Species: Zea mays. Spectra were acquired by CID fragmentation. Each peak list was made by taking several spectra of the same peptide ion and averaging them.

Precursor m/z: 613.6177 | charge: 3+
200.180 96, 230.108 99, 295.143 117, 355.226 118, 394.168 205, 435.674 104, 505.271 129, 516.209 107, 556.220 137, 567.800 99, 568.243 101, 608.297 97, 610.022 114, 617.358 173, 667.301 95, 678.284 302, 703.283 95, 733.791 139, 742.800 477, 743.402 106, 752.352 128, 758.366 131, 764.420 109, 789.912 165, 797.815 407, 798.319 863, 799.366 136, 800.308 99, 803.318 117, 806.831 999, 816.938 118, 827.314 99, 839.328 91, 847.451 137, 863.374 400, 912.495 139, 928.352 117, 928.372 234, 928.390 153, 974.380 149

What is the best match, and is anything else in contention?
ILQEPFHFC(+57.02)C(+57.02)LSC(+57.02)K [firm, 99%]

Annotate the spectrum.
355.226  b3
394.168  y3
556.220  y8^2+
678.284  y10^2+
733.791  y11-H2O^2+
742.800  y11^2+
797.815  y12-H2O^2+
798.319  y12-NH3^2+
806.831  y12^2+
827.314  y6
847.451  b7-H2O
863.374  y13^2+
974.380  y7

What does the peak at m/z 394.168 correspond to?
Ion: y3. m/z: 394.168. Corresponds to the last 3 residues (SCK), charge 1+.